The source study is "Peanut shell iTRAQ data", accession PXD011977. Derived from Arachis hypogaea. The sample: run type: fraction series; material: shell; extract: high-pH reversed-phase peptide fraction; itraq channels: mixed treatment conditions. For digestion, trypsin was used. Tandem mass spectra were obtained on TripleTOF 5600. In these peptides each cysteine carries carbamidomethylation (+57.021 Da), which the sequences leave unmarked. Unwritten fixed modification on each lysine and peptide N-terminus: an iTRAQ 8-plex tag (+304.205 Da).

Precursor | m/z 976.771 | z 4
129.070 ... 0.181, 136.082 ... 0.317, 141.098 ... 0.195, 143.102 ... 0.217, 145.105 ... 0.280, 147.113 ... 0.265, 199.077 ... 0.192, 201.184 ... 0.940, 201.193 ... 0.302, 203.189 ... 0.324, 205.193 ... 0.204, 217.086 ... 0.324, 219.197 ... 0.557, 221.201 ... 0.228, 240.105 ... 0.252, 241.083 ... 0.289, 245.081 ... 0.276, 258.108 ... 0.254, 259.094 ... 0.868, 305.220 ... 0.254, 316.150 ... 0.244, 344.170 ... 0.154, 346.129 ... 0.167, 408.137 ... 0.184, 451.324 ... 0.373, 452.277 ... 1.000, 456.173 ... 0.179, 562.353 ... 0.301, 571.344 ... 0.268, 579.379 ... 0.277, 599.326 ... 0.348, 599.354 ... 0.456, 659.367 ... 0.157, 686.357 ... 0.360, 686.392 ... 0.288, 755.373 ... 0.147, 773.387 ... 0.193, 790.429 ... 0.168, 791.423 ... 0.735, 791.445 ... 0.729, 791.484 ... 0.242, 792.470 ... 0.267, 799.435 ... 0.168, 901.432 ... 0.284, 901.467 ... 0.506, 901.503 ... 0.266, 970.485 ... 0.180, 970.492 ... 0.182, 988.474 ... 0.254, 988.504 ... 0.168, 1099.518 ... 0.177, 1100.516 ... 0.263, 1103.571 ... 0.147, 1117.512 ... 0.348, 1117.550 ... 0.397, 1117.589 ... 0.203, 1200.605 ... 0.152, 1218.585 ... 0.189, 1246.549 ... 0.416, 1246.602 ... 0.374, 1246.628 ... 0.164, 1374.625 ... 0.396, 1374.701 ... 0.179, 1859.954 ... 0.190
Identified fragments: y1 at 451.324, y2 at 579.379, y4 at 791.445, y8²⁺ at 799.435, b1 at 452.277, b2 at 599.354, b3 at 686.392, b5 at 901.467, b6 at 988.504, b7 at 1117.550, b8 at 1246.602, b9 at 1374.625, y2-NH3 at 562.353, y8-H2O²⁺ at 790.429, b6-H2O at 970.492, b7-H2O at 1099.518, b7-NH3 at 1100.516, a2 at 571.344, int. SLD at 316.150
Peptide: FFSSQSEEQLISLDEYVENMKPDQK
Confidence: very high
Also possible: none close
Mods: only the fixed ones; Elemental formula: C152[13C]21H271N40[15N]3O56S; Calculated monoisotopic mass: 3903.0016 Da; Explained intensity: 34%; Bond coverage: 12 of 24; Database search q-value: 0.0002; Source protein: Uncharacterized protein (Ahy_B07g088881, A0A444YFP3); Location: 522-546; Taxon: Arachis hypogaea; Order not shown by the fragments: S4-Q5, L10-V17, E18-K21, P22-D23